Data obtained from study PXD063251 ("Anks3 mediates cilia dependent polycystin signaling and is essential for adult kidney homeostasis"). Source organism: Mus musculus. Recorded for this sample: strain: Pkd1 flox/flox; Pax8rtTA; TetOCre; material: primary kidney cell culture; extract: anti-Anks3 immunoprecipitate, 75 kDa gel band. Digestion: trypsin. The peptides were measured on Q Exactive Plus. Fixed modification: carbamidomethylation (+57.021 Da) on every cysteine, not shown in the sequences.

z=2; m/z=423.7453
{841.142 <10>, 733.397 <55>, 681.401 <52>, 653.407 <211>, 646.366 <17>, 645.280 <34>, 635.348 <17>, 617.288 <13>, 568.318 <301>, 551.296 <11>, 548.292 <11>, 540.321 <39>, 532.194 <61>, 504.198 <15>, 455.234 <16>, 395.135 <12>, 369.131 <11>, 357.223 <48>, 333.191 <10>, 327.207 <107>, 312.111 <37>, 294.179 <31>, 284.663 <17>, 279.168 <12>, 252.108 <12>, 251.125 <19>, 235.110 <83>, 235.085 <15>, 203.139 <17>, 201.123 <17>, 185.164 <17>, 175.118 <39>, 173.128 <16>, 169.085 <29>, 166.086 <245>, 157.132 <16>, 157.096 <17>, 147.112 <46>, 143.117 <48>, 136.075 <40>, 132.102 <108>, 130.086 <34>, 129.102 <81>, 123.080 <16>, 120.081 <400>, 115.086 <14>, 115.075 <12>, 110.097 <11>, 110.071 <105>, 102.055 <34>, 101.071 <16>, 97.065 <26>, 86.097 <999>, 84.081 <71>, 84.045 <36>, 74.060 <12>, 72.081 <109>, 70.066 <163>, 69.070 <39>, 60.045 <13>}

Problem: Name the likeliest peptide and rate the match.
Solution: {"LSRPNIF": "90%"}

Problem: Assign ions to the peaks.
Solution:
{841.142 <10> n/a, 733.397 <55> y6, 681.401 <52> b6, 653.407 <211> a6, 646.366 <17> y5, 645.280 <34> n/a, 635.348 <17> n/a, 617.288 <13> n/a, 568.318 <301> b5, 551.296 <11> b5-NH3, 548.292 <11> n/a, 540.321 <39> a5, 532.194 <61> n/a, 504.198 <15> n/a, 455.234 <16> int(SRPN), 395.135 <12> n/a, 369.131 <11> n/a, 357.223 <48> b3, 333.191 <10> n/a, 327.207 <107> n/a, 312.111 <37> n/a, 294.179 <31> n/a, 284.663 <17> b5^2, 279.168 <12> y2, 252.108 <12> n/a, 251.125 <19> n/a, 235.110 <83> n/a, 235.085 <15> n/a, 203.139 <17> n/a, 201.123 <17> b2, 185.164 <17> n/a, 175.118 <39> n/a, 173.128 <16> a2, 169.085 <29> n/a, 166.086 <245> y1, 157.132 <16> n/a, 157.096 <17> n/a, 147.112 <46> n/a, 143.117 <48> n/a, 136.075 <40> n/a, 132.102 <108> n/a, 130.086 <34> n/a, 129.102 <81> n/a, 123.080 <16> n/a, 120.081 <400> immonium F, 115.086 <14> n/a, 115.075 <12> n/a, 110.097 <11> n/a, 110.071 <105> n/a, 102.055 <34> n/a, 101.071 <16> n/a, 97.065 <26> n/a, 86.097 <999> immonium L/I, 84.081 <71> n/a, 84.045 <36> n/a, 74.060 <12> n/a, 72.081 <109> n/a, 70.066 <163> immonium P, 69.070 <39> n/a, 60.045 <13> immonium S}

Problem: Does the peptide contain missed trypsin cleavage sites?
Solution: The peptide contains none.

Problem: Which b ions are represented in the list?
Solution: b2, b3, b5 and b6.